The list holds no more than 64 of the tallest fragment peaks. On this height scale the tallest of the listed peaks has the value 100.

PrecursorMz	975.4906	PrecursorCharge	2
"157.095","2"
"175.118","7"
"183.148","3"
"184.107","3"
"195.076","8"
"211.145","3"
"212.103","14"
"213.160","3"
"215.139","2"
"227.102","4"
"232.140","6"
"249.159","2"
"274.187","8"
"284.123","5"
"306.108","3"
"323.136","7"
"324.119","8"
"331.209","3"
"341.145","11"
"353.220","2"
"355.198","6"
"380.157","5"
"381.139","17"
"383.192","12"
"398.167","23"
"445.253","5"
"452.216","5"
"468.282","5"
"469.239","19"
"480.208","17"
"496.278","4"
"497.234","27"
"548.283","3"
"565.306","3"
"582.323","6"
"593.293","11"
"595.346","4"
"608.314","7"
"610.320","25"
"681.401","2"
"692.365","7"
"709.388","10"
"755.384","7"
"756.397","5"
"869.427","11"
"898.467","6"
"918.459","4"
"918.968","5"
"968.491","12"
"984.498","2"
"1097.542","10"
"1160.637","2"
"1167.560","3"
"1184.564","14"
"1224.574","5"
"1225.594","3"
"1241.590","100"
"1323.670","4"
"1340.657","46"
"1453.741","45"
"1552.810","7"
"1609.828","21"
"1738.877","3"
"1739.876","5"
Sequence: NPEGVLVGSEVNFYNVGR
Reliability: confident, 99%
Other contenders: none close
PTMs: none
Elemental formula: C86H132N24O28
Calculated mass: 1948.9643 Da
Mass error: +1.2 ppm
Bonds covered: 17 of 17
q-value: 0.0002
Protein match: Alkyl hydroperoxide reductase C (ahpC1, O66779)
Residues: 144-161
Organism: Aquifex aeolicus
Neutral mass: 1948.967 Da
Order taken from the database: none
Assigned peaks: 175.118 [y1] | 184.107 [a2] | 195.076 [b2-NH3] | 212.103 [b2] | 213.160 [internal VL] | 227.102 [internal PE] | 232.140 [y2] | 284.123 [internal PEG] | 323.136 [b3-H2O] | 324.119 [b3-NH3] | 331.209 [y3] | 341.145 [b3] | 380.157 [b4-H2O] | 381.139 [b4-NH3] | 383.192 [internal PEGV] | 398.167 [b4] | 445.253 [y4] | 469.239 [a5] | 480.208 [b5-NH3] | 496.278 [internal PEGVL] | 497.234 [b5] | 582.323 [a6] | 593.293 [b6-NH3] | 595.346 [internal PEGVLV] | 608.314 [y5] | 610.320 [b6] | 692.365 [b7-NH3] | 709.388 [b7] | 755.384 [y6] | 869.427 [y7] | 918.459 [y17^2] | 918.968 [y17^2+i] | 968.491 [y8] | 1097.542 [y9] | 1184.564 [y10] | 1224.574 [y11-NH3] | 1241.590 [y11] | 1340.657 [y12] | 1453.741 [y13] | 1552.810 [y14] | 1609.828 [y15] | 1738.877 [y16] | 1739.876 [y16+i]

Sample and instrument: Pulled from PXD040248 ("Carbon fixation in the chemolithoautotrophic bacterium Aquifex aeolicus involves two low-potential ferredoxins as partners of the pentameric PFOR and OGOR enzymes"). The sample is from Aquifex aeolicus. The sample: strain: VF5; material: cells; medium: SME mineral medium with thiosulfate under H2/CO2; time: late exponential phase; extract: total protein extract (5% SDS), S-Trap digestion. Proteins were subjected to digestion with trypsin. Fragmentation: HCD; instrument: Q Exactive.